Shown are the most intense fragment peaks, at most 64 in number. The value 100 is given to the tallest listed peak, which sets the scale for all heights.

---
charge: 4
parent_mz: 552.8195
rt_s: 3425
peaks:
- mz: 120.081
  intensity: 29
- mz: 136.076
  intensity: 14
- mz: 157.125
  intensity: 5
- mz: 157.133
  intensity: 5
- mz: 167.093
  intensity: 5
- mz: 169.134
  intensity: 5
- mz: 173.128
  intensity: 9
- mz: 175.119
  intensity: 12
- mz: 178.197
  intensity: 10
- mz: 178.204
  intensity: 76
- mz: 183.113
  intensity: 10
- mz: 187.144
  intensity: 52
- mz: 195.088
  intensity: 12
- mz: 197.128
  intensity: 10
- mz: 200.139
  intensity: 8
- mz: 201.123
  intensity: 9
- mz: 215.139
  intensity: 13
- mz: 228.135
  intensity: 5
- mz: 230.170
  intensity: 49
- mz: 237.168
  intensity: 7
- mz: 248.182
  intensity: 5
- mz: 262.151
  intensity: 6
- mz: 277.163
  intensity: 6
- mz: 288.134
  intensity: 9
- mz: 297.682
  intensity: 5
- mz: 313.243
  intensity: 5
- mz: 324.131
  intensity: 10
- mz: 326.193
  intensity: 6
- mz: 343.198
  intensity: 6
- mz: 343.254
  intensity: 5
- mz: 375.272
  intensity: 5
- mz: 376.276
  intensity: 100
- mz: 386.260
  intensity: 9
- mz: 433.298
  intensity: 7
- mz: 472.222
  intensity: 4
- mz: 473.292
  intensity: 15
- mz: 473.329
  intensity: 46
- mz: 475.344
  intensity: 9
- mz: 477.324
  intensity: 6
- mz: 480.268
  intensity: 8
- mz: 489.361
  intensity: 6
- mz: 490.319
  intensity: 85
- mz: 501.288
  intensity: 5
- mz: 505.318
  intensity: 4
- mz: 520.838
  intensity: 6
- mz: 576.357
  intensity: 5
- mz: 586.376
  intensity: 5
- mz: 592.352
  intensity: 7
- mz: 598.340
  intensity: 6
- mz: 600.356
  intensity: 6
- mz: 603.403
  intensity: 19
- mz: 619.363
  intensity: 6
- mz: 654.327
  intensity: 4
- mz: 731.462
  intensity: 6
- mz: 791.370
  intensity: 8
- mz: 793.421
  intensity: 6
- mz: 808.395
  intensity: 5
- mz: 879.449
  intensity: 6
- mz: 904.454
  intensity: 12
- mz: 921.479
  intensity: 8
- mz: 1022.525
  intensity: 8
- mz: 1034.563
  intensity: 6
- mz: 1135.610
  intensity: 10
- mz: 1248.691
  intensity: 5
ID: TIQVENSHLILTGAGALNK[+229.1629] (prob. 99%)
Modifications: a TMT 6/10/11-plex tag on K19; Chemical formula: C94[13C]4H167N26[15N]O30; Theoretical neutral mass: 2207.2477 Da; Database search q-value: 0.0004; Precursor neutral mass: 2207.249 Da
Interpreted peaks: 376.276 = y1, 490.319 = y2, 603.403 = y3, 731.462 = y5, 215.139 = b2, 343.198 = b3, 1022.525 = b9, 1135.610 = b10, 1248.691 = b11, 473.292 = y2-NH3, 586.376 = y3-NH3, 197.128 = b2-H2O, 187.144 = a2, 230.170 = whole tag

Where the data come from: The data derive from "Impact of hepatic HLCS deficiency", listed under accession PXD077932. Sample origin: Mus musculus. Sample details: run type: fraction series; material: liver; genotype: Hlcs floxed; time: 24 h fasted; tmt mix: eGFP-injected control and iCre-injected Hlcs liver knockout; fraction: 4. Digestion protease: trypsin. Precursors were fragmented using HCD; instrument: Orbitrap Fusion Lumos.